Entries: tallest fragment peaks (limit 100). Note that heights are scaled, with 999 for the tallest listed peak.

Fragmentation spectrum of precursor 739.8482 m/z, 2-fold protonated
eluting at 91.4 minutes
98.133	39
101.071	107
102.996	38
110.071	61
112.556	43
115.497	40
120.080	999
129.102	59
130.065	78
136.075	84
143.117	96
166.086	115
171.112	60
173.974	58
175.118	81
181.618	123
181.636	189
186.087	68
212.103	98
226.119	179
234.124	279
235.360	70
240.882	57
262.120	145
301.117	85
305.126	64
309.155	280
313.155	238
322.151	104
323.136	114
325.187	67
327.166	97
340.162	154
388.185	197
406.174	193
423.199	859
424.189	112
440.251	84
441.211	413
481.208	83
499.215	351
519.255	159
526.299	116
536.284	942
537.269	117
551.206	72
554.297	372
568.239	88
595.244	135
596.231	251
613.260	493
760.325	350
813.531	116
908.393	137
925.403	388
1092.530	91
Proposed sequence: NPQTIPTDGQNFF [firm]
Chemical formula: C66H95N17O22; Theoretical neutral mass: 1477.6838 Da
Interpreted peaks: Imm-F (120.080); b5-18 (536.284); b4-18 (423.199); int. PTDGQN (613.260); b4 (441.211); y8 (925.403); b5 (554.297); int. PTDGQ (499.215); int. PQT-18 (309.155); int. NF-28 (234.124); y2 (313.155); int. PQ (226.119); b3 (340.162); int. NF (262.120); y8-17 (908.393); y5-17 (595.244); b5-17 (537.269); a5 (526.299); y1 (166.086); b3-17 (323.136); b4-17 (424.189); Imm-Q (101.071); b3-18 (322.151); b2 (212.103); int. PQT (327.166); int. DGQ (301.117); int. PQTI (440.251); int. GQ (186.087)

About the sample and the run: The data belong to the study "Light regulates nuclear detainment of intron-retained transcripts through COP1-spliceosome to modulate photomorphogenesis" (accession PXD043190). Sampled organism(s): Arabidopsis thaliana. Sample conditions: genotype: DCS2 overexpression (YFP tag); treatment: immunoprecipitation bait DCS2 (YFP tag). Digestion was done with trypsin. Peptides were fragmented with HCD and the spectra were recorded on Orbitrap Fusion.